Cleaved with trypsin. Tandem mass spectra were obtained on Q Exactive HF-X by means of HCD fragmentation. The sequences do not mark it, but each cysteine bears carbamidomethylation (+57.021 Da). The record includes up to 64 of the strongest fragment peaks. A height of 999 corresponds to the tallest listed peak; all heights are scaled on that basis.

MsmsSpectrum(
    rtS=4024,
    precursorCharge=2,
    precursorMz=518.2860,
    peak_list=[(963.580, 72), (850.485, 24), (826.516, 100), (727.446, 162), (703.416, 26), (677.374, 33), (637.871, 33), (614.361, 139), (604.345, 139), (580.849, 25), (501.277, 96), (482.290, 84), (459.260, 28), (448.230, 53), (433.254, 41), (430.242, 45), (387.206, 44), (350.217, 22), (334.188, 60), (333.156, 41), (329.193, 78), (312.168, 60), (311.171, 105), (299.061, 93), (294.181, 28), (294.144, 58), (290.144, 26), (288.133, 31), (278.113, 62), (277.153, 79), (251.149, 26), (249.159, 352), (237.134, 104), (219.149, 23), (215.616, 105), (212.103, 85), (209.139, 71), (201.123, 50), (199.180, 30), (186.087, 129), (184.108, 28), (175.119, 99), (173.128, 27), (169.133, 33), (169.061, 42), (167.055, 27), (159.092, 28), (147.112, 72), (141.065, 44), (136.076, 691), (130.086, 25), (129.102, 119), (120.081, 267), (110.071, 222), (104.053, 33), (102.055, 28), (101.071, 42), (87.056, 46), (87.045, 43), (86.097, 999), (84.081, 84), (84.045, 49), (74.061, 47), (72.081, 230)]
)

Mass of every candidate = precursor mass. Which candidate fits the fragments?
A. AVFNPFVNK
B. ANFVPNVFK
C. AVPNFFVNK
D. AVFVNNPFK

Answer: B
Matched b and y ions stand at 2 for A, 7 for B, 1 for C and 2 for D.

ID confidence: 0.99
Matched peaks: 72.081 is V immonium | 84.081 is K-NH3 immonium | 87.056 is N immonium | 120.081 is F immonium | 129.102 is y1-H2O | 130.086 is y1-NH3 | 147.112 is y1 | 169.061 is b2-NH3 | 186.087 is b2 | 277.153 is y2-NH3 | 294.181 is y2 | 333.156 is b3 | 604.345 is y5 | 703.416 is y6 | 850.485 is y7
Apparently also in the isolation window: LYNPVHVIIATPGR, charge 3, m/z 517.30; its peaks: 175.119 is y1 | 329.193 is y3 | 430.242 is y4 | 501.277 is y5 | 614.361 is y6 | 727.446 is y7 | 826.516 is y8 | 963.580 is y9